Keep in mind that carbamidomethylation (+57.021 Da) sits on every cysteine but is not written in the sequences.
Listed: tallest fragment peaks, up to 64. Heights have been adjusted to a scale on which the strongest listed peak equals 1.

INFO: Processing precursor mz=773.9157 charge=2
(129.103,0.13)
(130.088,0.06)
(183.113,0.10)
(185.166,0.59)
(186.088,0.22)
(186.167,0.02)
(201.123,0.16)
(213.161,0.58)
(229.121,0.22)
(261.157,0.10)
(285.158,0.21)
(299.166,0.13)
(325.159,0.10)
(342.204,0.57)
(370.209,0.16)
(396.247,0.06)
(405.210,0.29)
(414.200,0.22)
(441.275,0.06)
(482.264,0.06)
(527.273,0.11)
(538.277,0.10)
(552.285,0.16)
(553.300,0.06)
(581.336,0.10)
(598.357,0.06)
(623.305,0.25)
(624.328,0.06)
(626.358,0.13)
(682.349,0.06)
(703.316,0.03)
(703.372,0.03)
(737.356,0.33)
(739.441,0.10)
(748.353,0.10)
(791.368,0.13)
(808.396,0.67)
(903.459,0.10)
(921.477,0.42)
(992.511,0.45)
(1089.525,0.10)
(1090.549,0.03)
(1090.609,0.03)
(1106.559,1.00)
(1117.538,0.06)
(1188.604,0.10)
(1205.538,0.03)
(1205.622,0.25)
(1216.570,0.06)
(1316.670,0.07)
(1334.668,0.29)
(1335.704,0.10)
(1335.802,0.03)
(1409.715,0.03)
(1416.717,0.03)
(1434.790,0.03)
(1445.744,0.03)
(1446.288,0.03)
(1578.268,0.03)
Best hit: IVEVNALANAFSGNK
Conf.: firm, 99%
Also possible: none
PTMs: none | Chemical formula: C68H111N19O22 | Precursor error: +1.1 ppm | Cleavages seen: 11 of 14 | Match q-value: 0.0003 | From protein: 5-methyltetrahydropteroyltriglutamate--homocysteine S-methyltransferase (LOC101490782, C3TS12) | Species: Cicer arietinum | Residues the ladder does not order: I1-V2, S12-G13, N14-K15
Ion assignments:
- 261.157: y2
- 405.210: y4
- 552.285: y5
- 623.305: y6
- 737.356: y7
- 808.396: y8
- 921.477: y9
- 992.511: y10
- 1106.559: y11
- 1205.622: y12
- 1334.668: y13
- 213.161: b2
- 342.204: b3
- 441.275: b4
- 626.358: b6
- 739.441: b7
- 129.103: y1-H2O
- 130.088: y1-NH3
- 791.368: y8-NH3
- 903.459: y9-H2O
- 1089.525: y11-NH3
- 1188.604: y12-NH3
- 1316.670: y13-H2O
- 1416.717: y14-NH3
- 538.277: b5-NH3
- 185.166: a2
- 598.357: a6
- 186.088: internal-NA
- 285.158: internal-VNA
- 370.209: internal-NALA
- 414.200: internal-EVNA
- 186.167: a2 iso1

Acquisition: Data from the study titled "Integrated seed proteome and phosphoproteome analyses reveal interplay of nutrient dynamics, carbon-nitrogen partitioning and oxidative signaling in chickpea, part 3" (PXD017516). The biological material was derived from Cicer arietinum. Phenol extraction with methanolic ammonium acetate precipitation, TFE-based in-solution trypsin digestion, TiO2 phosphopeptide enrichment; LC-MS/MS on TripleTOF 6600. Digestion: trypsin. Acquired on TripleTOF 6600.